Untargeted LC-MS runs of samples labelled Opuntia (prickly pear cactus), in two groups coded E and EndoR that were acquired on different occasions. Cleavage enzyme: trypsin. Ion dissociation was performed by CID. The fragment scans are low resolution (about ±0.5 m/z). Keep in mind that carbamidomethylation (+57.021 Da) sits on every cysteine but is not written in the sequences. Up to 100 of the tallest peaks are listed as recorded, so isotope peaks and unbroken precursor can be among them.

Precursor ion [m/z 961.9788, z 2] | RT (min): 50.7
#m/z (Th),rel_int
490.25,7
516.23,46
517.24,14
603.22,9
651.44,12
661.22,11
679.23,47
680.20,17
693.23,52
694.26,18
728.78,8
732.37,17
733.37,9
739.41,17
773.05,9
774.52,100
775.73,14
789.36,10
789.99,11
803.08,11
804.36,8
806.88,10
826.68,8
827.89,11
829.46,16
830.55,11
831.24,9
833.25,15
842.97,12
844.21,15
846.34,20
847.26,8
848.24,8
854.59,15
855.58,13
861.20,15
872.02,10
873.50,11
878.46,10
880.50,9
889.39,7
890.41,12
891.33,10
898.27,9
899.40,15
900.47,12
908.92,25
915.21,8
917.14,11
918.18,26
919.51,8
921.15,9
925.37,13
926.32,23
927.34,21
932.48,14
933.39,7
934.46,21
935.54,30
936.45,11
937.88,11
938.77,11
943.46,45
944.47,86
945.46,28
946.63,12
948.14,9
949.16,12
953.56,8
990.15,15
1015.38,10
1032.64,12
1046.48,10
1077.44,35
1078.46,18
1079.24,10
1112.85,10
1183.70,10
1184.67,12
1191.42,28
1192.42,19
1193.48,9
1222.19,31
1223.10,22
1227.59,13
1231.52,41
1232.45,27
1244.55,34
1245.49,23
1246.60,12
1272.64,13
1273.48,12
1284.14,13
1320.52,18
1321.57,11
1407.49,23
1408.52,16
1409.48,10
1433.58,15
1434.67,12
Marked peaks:
* 516.23 = y5
* 679.23 = y6
* 1077.44 = y10
* 1191.42 = y11
* 1320.52 = y12
* 1433.58 = y13
* 490.25 = b5
* 603.22 = b6
* 732.37 = b7
* 846.34 = b8
* 943.46 = b9
* 1244.55 = b12
* 925.37 = b9-H2O
* 661.22 = y6-H2O or y12^2
* 517.24 = y5 M+1
* 680.20 = y6 M+1
* 733.37 = b7 M+1
* 847.26 = b8 M+1
* 1078.46 = y10 M+1
* 1192.42 = y11 M+1
* 1245.49 = b12 M+1
* 1321.57 = y12 M+1
* 1434.67 = y13 M+1
Putative peptide: VYGAVLENPSDVYPNASK - 0.90
Mods: none
Theoretical neutral mass: 1921.9422 Da
Mass error: +0.5 ppm
Share of listed intensity explained: 28%
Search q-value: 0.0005
Order not shown by the fragments: V1-V5, S10-V12, P14-K18